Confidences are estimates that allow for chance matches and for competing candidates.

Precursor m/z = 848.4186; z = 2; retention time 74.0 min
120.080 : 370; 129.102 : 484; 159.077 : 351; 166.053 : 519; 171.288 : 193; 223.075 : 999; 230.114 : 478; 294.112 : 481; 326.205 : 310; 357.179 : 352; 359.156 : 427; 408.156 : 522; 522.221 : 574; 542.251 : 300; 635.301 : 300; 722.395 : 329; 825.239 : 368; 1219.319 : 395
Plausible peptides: {"TQEYILALNELNAGM(ox)": "99%"}
Modifications: oxidation on M15
Theoretical neutral mass: 1694.8185 Da
Precursor error: +2.4 ppm
Explained intensity: 65%
Protein's organism: Homo sapiens
Measured neutral mass: 1694.823 Da
Order not fixed by the main ion series: T1-Q2, L6-L11
Ion assignments: y1 166.053, y2 223.075, y3 294.112, y4 408.156, b2 230.114, b3 359.156, b4 522.221, b5 635.301, y2-64 159.077, LNE internal 357.179

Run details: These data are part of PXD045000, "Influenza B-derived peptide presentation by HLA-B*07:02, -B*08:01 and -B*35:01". Sample source (organism): Homo sapiens. Sample conditions: strain: C1R.B*07:02; material: B-lymphoblastoid cells; genotype: transfected with HLA-B*07:02; treatment: uninfected; extract: HLA class I peptides immunopurified with W6/32 antibody; fraction: pool 4. These peptides were analyzed without prior protease digestion. Data acquired on Q Exactive.